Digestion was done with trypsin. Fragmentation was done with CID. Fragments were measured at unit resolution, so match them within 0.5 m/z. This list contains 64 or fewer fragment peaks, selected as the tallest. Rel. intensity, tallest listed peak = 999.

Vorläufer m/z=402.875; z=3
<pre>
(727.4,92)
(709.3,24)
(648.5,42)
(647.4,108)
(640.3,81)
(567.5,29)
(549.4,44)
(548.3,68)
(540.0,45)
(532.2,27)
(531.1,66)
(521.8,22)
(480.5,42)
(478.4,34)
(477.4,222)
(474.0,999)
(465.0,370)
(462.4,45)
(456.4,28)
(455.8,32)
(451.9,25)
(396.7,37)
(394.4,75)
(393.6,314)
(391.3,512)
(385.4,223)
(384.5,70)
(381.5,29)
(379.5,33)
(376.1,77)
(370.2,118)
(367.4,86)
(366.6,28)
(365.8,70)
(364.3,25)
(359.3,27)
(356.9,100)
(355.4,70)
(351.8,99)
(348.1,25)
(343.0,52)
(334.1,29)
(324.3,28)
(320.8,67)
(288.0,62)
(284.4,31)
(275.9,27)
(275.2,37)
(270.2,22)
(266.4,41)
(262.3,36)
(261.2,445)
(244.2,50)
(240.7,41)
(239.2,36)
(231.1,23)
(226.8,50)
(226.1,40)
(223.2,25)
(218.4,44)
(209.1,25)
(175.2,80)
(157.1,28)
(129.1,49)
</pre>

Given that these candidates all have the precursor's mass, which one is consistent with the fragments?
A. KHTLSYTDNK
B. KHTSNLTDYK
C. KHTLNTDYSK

A, KHTLSYTDNK. Matched b and y ions per candidate: 18 for A, 6 for B and 9 for C.

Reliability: near certain
Peak labels:
175.2 b3-H2O++
261.2 y2+
356.9 b6-H2O++
367.4 b3+
465.0 b8-H2O++
474.0 b8++
477.4 y4+
478.4 y4+ isotope
480.5 b4+
567.5 b5+
640.3 y5+
727.4 y6+